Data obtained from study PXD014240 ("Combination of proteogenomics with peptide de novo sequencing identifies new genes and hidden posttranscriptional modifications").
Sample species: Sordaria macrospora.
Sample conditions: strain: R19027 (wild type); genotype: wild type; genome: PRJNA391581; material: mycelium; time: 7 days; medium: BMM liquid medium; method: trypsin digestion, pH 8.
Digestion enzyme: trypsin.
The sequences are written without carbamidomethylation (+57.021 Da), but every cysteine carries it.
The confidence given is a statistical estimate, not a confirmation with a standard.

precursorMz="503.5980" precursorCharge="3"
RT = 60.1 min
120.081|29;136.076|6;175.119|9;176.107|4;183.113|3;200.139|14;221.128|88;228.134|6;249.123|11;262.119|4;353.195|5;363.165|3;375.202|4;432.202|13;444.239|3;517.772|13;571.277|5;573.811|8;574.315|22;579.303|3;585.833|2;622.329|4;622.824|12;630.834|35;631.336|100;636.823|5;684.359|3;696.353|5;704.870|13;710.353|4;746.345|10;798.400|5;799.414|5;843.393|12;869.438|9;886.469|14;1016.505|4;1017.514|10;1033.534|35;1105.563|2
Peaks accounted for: 175.119 y1 +R, 432.202 y3 +PC, 886.469 y7, 1033.534 y8 +F, 573.811 y9 2+ +L, 630.834 y10 2+ +N, 249.123 b2 +TF, 363.165 b3 +N, 571.277 y4-NH3, 684.359 y5-NH3, 798.400 y6-NH3, 869.438 y7-NH3, 1016.505 y8-NH3, 579.303 b10-NH3 2+, 221.128 a2, 200.139 NL-CO internal, 228.134 NL internal, 262.119 FN internal, 375.202 FNL internal, 120.081 imm(F)
Possible sequences: {"TFNLFANLRPCR": 0.99}
Modified residues: only the fixed ones; Theoretical neutral mass: 1507.7718 Da; Explained intensity: 56%; Protein: Isocitrate dehydrogenase [NAD] subunit 2, mitochondrial (SMACR_00855, A0A8S9A8N9); Observed mass: 1507.772 Da; Order not shown by the fragments: T1-F2, A6-R9, P10-C11